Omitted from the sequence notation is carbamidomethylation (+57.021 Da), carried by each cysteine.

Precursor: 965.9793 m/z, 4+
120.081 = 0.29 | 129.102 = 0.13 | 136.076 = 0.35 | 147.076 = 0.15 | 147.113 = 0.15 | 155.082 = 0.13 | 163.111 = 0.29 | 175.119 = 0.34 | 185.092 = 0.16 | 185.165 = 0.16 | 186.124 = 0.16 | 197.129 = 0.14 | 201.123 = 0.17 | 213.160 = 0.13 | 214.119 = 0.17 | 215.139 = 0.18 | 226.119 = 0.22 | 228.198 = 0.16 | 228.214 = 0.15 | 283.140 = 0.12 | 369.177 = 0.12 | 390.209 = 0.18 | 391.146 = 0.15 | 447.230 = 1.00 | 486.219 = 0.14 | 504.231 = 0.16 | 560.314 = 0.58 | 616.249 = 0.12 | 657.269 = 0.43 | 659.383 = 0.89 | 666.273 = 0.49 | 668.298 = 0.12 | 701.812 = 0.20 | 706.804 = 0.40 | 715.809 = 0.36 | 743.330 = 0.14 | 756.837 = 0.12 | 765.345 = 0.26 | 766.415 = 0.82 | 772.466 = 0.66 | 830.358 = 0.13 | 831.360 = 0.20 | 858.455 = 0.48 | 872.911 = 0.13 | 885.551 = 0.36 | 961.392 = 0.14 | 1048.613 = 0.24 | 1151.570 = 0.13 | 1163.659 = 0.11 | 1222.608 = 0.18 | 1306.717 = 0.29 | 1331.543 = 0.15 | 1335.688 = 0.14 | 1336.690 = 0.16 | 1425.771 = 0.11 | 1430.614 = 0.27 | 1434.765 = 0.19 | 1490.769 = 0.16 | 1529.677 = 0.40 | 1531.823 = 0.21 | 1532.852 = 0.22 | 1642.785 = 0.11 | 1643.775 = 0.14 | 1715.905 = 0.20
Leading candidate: VMDM(ox)LHSMGPDTVVITSSDLPSPQGSNYLIVLGSQR
Assignment confidence: low
Next best: VM(ox)DMLHSMGPDTVVITSSDLPSPQGSNYLIVLGSQR (low)
The site of the modification is ambiguous.
From protein: Pyridoxal kinase (PDXK, O00764)
Taxon: Homo sapiens
Precursor neutral mass: 3859.888 Da
Fragment matches, taking the likeliest candidate: immonium Y 136.076, internal GP 155.082, y1 175.119, internal PS 185.092, internal VI-CO 185.165, internal IT-H2O 197.129, internal TV 201.123, internal VI 213.160, internal IT 215.139, internal PQ 226.119, internal PQG 283.140, y3 390.209, internal TSSD 391.146, y4 447.230, y5 560.314, b12-H2O 2+ 657.269, y6 659.383, b12 2+ 666.273, b13-H2O 2+ 706.804, b13 2+ 715.809, b14 2+ 765.345, y14 2+ 766.415, y7 772.466, b7 830.358, y16 2+ 858.455, y8 885.551, b8 961.392, y9 1048.613, y12 1306.717, b12 1331.543, b13 1430.614, y13 1434.765, b14 1529.677, y14 1531.823, y16 1715.905

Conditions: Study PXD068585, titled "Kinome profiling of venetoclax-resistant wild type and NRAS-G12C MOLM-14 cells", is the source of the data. Sampled organism(s): Homo sapiens. Cell lysates (1 mg protein) enriched on multiplexed kinase inhibitor beads, eluted, reduced/alkylated, trypsin digested, C18 desalted; 120-min C18 nanoLC gradient, Orbitrap DDA (HCD, 20 dependent scans). The sample: strain: MOLM-14; material: cells; genotype: NRAS G12C; extract: multiplexed kinase inhibitor bead enrichment. The proteins were cleaved with trypsin. Setup: Q Exactive HF, HCD.